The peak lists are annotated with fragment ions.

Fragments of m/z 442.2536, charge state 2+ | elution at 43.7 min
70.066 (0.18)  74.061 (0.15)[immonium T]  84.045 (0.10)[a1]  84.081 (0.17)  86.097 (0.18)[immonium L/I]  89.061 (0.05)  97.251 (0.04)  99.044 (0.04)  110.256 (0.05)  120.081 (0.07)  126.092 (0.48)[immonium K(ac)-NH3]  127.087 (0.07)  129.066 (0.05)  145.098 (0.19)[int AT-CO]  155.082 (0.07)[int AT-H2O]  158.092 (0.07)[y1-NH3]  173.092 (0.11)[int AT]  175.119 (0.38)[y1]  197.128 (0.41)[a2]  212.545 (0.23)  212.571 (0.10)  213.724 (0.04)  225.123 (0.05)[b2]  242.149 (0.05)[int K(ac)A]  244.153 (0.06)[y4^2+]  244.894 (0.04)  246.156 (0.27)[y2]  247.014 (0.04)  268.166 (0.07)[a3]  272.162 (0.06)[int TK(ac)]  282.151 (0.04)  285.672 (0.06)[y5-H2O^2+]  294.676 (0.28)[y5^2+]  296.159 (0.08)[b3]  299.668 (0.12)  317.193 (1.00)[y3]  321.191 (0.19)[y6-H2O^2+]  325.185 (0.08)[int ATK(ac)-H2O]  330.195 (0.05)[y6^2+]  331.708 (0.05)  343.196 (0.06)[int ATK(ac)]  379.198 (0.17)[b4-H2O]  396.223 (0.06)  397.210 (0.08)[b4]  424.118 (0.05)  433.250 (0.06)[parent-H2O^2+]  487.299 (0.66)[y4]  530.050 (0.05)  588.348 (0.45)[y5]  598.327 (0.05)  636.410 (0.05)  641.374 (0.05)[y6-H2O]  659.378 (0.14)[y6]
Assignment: (pyro)-QLATK(ac)AAR
Certainty: 0.99
Modified residues: cyclisation to pyroglutamate on the N-terminus and acetylation on K5
Monoisotopic mass: 882.4923 Da
Precursor mass error: +0.4 ppm
Matched intensity: 79%
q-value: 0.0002
Precursor neutral mass: 882.493 Da

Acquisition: The sample material stems from Mus musculus. Experimental condition: strain: 3T3-L1; material: differentiating adipocyte cells; extract: acetyl-lysine peptide immunoaffinity enrichment. Protein digestion was performed with trypsin. The peptides were measured on Q Exactive HF.